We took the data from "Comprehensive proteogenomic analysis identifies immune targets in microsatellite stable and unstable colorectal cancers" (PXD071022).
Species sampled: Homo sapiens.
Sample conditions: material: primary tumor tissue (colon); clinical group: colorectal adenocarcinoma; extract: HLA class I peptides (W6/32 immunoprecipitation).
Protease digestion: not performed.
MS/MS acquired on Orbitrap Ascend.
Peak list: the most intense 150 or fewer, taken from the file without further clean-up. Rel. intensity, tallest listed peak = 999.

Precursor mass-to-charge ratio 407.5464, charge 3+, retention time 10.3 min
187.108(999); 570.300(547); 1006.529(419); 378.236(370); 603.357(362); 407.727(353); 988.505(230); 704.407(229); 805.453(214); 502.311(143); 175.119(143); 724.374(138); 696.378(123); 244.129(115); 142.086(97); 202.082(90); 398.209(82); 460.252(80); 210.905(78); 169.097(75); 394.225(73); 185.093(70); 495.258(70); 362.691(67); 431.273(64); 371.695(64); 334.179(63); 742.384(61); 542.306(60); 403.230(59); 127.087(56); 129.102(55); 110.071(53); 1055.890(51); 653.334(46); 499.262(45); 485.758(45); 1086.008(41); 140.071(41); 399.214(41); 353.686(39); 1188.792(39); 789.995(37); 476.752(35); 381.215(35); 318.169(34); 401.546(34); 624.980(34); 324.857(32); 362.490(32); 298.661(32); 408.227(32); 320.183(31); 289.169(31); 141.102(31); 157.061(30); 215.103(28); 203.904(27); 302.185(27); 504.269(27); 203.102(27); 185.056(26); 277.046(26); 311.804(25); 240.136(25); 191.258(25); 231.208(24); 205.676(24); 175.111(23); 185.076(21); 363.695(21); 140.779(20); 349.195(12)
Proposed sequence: DVSNTTTAQKR
Match confidence: high, 99%
Modified residues: none
Formula: C48H85N17O20
Matched intensity: 45%
Bonds covered: 8 of 10
Protein's organism: Homo sapiens
Precursor neutral mass: 1219.617 Da
Residues the ladder does not order: D1-V2, Q9-K10
Peak annotations: 175.119 y1 | 185.093 internal TT-H2O | 187.108 a2 | 202.082 internal SN | 203.102 internal TT | 215.103 b2 | 302.185 y5++ | 394.225 y7-H2O++ | 401.546 precursor-H2O+++ | 403.230 y7++ | 431.273 y3 | 460.252 y8++ | 495.258 y9-NH3++ | 502.311 y4 | 603.357 y5 | 704.407 y6 | 805.453 y7 | 1006.529 y9